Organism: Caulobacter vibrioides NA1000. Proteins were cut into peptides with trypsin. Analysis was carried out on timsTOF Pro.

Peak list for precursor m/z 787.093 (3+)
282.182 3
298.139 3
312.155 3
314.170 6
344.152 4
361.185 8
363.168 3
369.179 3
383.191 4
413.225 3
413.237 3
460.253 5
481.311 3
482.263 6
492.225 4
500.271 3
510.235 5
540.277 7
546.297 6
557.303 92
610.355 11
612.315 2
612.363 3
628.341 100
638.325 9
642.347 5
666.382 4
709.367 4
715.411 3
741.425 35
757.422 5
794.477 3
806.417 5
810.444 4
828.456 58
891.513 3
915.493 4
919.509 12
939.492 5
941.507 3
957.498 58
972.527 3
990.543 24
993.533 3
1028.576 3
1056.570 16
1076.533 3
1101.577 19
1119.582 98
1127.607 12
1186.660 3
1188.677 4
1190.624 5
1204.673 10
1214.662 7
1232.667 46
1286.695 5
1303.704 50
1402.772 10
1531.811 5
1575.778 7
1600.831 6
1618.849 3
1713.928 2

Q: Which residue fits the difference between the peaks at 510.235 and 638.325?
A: The peaks are 128.090 apart, matching lysine (K) with residue mass 128.095.

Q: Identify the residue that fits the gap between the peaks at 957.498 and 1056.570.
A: gap=99.072; residue=valine (V); residue mass=99.068

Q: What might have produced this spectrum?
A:
1) GFGTFKPALAELAVESLAPVGER 0.99

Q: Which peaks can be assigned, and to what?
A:
282.182,internal PAL
314.170,internal LAE
344.152,y3-17
361.185,y3
363.168,b4
383.191,internal PVGE
413.237,internal ELAV
460.253,y4
482.263,internal PALAE
492.225,b5-18
510.235,b5
540.277,y5-17
557.303,y5
628.341,y6
638.325,b6
741.425,y7
806.417,b8
810.444,y8-18
828.456,y8
891.513,a9
919.509,b9
939.492,y9-18
941.507,b19-18^2
957.498,y9
972.527,b10-18
990.543,b10
1056.570,y10
1101.577,b11-18
1119.582,b11
1127.607,y11
1204.673,a12
1214.662,b12-18
1232.667,b12
1303.704,b13
1402.772,b14
1531.811,b15
1600.831,b16-18
1618.849,b16
1713.928,b17-18

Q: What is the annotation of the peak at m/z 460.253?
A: Ion y4 is the peak at m/z 460.253: the last 4 residues (VGER), charge 1+.

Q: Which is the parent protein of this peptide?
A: Tryptophan--tRNA ligase (trpS, Q9AC05), residues 280 to 302.